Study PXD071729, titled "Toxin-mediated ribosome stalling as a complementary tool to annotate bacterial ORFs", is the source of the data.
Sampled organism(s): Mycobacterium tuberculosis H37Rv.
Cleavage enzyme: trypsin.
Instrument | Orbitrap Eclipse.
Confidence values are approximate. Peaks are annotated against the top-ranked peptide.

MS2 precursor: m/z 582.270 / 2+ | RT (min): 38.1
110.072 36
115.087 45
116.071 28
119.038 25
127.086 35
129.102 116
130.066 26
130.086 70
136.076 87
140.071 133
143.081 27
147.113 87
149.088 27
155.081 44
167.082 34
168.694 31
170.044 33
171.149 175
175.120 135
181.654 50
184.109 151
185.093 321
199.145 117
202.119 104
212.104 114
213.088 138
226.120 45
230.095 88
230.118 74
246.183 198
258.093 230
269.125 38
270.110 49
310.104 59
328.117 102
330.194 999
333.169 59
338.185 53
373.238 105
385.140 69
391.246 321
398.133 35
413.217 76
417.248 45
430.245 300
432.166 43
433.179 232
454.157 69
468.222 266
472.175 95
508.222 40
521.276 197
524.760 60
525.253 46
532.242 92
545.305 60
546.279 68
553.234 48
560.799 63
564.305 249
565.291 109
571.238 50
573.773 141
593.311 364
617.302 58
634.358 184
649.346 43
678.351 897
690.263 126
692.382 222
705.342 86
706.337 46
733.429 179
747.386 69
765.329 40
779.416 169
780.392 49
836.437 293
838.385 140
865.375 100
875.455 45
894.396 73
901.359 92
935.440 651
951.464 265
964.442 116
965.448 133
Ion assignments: y1+ 175.120 | y4+ 430.245 | y5+ 593.311 | y6+ 692.382 | y7+ 779.416 | y8+ 836.437 | y9+ 951.464 | y10++ 524.760 | b2+ 213.088 | b3+ 328.117 | b4+ 385.140 | b5+ 472.175 | b6+ 571.238 | y4-NH3+ 413.217 | y6-NH3++ 338.185 | b3-H2O+ 310.104 | b5-H2O+ 454.157 | b6-H2O+ 553.234 | a2+ 185.093 | int(PDG) 270.110 | immonium Y 136.076
Candidates, best first:
  DPDGSVYPSAR	confident
Formula: C49H74N14O19
Monoisotopic mass: 1162.5255 Da
Intensity explained: 26%
Backbone bonds with an ion: 8 of 10
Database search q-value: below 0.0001
Protein: N-acetylglucosaminyl-diphospho-decaprenol L-rhamnosyltransferase (wbbL, P9WMY3)
Position in protein: 131-141
Measured neutral mass: 1162.525 Da
Residues the ladder does not order: P8-A10
Probable co-eluting peptide: VVVC[+57.0215]C[+57.0215]GAGGVGK/2 at m/z 581.79, with y1+ 147.113 | b2+ 199.145 | y5+ 417.248 | y8+ 705.342 | y9+ 865.375 | y10+ 964.442